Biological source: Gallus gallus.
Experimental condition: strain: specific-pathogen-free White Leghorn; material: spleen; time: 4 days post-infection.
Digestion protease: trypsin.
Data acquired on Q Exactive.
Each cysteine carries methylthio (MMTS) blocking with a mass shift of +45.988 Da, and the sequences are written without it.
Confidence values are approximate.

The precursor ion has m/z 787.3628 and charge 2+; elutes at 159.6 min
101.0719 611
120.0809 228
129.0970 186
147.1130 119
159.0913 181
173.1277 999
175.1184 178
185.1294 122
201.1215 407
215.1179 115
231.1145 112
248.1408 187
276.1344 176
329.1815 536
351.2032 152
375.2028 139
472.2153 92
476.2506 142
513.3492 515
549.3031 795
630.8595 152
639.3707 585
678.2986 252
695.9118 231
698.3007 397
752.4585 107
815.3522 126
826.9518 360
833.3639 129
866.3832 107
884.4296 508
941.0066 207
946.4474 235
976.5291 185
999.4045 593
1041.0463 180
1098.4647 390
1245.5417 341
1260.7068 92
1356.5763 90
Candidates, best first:
* SIQFVDWCPTGFK 65%
* SLQFVDWCPTGFK 35%
Precursor neutral mass: 1572.711 Da
Peak labels under the best match: 147.1130 y1, 351.2032 y3, 549.3031 y5, 698.3007 y6, 999.4045 y8, 1098.4647 y9, 1245.5417 y10, 201.1215 b2, 329.1815 b3, 476.2506 b4, 1356.5763 y11-NH3, 678.2986 y11-H2O++, 173.1277 a2, 248.1408 internal-QF-CO, 276.1344 internal-QF, 375.2028 internal-QFV, 101.0719 imm(Q), 120.0809 imm(F), 159.0913 imm(W)